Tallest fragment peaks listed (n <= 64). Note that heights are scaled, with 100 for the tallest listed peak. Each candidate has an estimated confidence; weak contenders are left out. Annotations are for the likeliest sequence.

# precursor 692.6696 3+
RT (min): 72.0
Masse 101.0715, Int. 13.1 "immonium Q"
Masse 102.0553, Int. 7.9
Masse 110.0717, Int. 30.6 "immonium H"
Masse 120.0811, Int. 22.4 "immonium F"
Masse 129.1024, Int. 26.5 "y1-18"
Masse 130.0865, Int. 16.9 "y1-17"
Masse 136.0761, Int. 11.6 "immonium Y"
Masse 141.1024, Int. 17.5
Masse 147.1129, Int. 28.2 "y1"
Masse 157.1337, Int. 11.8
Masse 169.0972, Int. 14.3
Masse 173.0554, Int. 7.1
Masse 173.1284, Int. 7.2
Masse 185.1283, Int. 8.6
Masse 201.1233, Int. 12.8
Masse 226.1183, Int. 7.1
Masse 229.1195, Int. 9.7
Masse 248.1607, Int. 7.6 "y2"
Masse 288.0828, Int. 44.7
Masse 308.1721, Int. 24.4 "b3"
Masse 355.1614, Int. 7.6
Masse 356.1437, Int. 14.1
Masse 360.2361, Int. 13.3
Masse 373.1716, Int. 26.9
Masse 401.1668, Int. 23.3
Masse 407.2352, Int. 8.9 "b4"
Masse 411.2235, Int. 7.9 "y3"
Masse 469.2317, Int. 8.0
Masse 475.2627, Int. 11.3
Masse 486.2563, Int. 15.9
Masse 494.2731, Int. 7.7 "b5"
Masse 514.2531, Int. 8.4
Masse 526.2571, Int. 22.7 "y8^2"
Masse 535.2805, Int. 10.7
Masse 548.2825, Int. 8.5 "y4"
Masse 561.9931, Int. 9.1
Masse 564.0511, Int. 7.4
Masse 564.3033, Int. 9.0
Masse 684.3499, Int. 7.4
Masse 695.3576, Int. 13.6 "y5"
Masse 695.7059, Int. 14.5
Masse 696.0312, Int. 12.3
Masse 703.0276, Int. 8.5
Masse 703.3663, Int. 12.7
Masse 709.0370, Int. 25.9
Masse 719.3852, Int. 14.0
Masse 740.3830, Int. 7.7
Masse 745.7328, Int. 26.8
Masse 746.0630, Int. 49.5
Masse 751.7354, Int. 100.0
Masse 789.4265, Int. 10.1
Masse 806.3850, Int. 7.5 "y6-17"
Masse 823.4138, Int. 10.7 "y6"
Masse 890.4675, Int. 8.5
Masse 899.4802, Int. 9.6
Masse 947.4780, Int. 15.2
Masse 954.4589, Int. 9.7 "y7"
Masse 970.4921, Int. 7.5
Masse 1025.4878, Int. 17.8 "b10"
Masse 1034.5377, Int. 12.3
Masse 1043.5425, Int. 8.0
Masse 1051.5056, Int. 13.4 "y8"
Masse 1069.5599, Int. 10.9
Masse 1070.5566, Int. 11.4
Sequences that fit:
#1 GLHVSLSTDDPMQFHYTK (very strong, 99%)
PTMs: none
Chemical formula: C92H138N24O29S
Calculated monoisotopic mass: 2074.9782 Da
Precursor error: +4.2 ppm
Explained intensity: 31%
Cleavages seen: 11 of 17
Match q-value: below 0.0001
Protein match: AMP deaminase 3 (Ampd3, O08739)
Protein's organism: Mus musculus

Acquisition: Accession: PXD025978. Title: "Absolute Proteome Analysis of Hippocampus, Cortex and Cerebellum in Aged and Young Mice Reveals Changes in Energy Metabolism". This sample is of Mus musculus origin. Recorded for this sample: strain: C57BL/10J; extract: SDS lysate, MED FASP LysC and trypsin digest. Proteolysis: trypsin. The fragmentation method was HCD, and the measurements were made on Q Exactive HF.